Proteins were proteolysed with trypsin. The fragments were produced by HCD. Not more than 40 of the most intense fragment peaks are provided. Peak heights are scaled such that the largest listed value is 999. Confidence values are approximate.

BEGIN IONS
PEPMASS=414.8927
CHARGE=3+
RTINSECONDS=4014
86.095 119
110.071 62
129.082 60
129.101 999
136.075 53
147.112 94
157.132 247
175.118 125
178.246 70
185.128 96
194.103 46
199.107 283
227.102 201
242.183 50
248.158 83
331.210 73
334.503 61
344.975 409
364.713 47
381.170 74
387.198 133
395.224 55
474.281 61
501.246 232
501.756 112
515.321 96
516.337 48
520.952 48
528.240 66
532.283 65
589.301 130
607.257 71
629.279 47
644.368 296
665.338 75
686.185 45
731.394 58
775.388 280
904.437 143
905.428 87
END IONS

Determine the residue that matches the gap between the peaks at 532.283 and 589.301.
The interval measures 57.018 and matches glycine (G), residue mass 57.021.

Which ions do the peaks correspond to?
147.112 -> y1; 248.158 -> y2; 395.224 -> y3; 532.283 -> y4; 589.301 -> y5; 775.388 -> y6; 904.437 -> y7; 501.246 -> y8 2+; 242.183 -> b2; 129.101 -> y1-H2O; 607.257 -> int(PEWGH); 86.095 -> imm L/I; 110.071 -> imm H

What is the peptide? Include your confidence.
LKPEWGHFTK (99%)

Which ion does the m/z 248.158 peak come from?
m/z 248.158 is labelled y2, which refers to the last 2 residues (TK), charge 1+.